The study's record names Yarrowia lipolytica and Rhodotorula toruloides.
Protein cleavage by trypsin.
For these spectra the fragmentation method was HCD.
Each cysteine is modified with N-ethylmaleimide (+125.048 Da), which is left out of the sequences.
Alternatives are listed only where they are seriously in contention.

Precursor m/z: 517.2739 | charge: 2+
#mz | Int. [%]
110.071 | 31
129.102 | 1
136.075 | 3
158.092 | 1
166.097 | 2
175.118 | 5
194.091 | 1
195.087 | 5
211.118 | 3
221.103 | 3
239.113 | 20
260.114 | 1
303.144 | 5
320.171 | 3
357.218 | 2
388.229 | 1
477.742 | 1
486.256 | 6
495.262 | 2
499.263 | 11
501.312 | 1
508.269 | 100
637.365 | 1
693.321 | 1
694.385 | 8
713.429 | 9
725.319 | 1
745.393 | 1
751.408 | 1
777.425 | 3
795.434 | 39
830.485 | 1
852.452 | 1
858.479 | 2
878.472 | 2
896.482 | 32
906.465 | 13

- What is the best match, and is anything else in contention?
  * HTTGTLTFR (0.99)

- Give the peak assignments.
  110.071: imm H, 158.092: y1-17, 175.118: y1, 211.118: a2, 221.103: b2-18, 239.113: b2, 508.269: precursor-18^2, 637.365: y5, 694.385: y6, 777.425: y7-18, 795.434: y7, 878.472: y8-18, 896.482: y8